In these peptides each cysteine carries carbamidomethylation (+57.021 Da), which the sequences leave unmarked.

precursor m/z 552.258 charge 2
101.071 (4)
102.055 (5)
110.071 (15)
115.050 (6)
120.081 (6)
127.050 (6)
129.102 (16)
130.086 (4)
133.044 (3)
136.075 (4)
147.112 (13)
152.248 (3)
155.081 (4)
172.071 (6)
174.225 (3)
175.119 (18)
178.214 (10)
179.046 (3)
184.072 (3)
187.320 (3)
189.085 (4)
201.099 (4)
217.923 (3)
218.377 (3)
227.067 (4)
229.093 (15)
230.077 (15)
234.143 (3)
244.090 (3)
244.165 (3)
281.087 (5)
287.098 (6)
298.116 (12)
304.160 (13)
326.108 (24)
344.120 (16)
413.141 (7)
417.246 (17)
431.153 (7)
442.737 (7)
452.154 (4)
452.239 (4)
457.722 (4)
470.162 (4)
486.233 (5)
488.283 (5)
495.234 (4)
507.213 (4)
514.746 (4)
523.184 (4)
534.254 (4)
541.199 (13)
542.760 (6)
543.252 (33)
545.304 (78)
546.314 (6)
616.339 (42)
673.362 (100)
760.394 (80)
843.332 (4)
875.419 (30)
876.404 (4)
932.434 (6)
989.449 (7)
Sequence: GGGGDSGAGALER
Conf.: 99%
Modified residues: none; Elemental formula: C42H70N16O19; Calculated monoisotopic mass: 1102.5003 Da; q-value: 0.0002
Explained peaks: 673.362 y7 | 760.394 y8 | 545.304 y5 | 616.339 y6 | 543.252 prec-H2O++ | 875.419 y9 | 326.108 b5-H2O | 175.119 y1 | 417.246 y3 | 344.120 b5 | 229.093 b4 | 230.077 internal GGD | 541.199 b8-H2O | 304.160 y2 | 431.153 b6 | 413.141 b6-H2O | 115.050 b2 | 546.314 y5 13C | 172.071 b3 | 932.434 y10 | 287.098 internal GGGD | 102.055 imm. E | 488.283 y4 | 486.233 y11-H2O++ | 457.722 y10-H2O++ | 470.162 b7-H2O | 495.234 y11++ | 514.746 y12-H2O++ | 201.099 a4

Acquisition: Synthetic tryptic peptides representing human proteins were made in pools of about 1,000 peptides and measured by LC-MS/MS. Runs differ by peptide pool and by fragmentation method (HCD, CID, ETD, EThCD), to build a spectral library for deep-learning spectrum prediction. Experimental condition: run type: standard; material: synthetic tryptic peptide pool. Peptides were fragmented with HCD and the spectra were recorded on Orbitrap Fusion ETD. Origin: chemical peptide synthesis.